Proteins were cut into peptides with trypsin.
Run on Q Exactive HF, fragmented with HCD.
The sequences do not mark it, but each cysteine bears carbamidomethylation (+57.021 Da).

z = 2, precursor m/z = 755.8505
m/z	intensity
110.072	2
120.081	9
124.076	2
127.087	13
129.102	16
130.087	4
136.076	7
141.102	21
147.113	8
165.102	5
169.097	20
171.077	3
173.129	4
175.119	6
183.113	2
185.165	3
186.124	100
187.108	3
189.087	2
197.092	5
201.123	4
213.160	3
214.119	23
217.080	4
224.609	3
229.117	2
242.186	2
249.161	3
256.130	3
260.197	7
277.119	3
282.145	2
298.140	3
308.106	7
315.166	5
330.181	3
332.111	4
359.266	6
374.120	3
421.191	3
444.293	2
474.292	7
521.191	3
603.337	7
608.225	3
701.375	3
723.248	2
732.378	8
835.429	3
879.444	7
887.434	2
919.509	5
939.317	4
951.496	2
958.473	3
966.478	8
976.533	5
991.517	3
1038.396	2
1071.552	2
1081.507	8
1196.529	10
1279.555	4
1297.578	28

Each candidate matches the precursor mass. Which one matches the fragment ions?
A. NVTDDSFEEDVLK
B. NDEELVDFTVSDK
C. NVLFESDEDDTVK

A, NVTDDSFEEDVLK.

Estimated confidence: 99%
Fragment annotation: [(120.081, "imm F"), (129.102, "y1-H2O"), (130.087, "y1-NH3"), (147.113, "y1"), (173.129, "internal-VT-CO"), (183.113, "internal-VT-H2O"), (185.165, "internal-VL-CO"), (186.124, "a2"), (189.087, "internal-TD-CO"), (197.092, "b2-NH3"), (201.123, "internal-VT"), (213.160, "internal-VL"), (214.119, "b2"), (217.080, "internal-TD"), (242.186, "y2-H2O"), (260.197, "y2"), (277.119, "internal-FE"), (298.140, "b3-NH3"), (315.166, "b3"), (332.111, "internal-TDD"), (359.266, "y3"), (374.120, "internal-EED"), (474.292, "y4"), (521.191, "internal-FEED"), (603.337, "y5"), (732.378, "y6"), (879.444, "y7"), (966.478, "y8"), (1081.507, "y9"), (1196.529, "y10"), (1297.578, "y11")]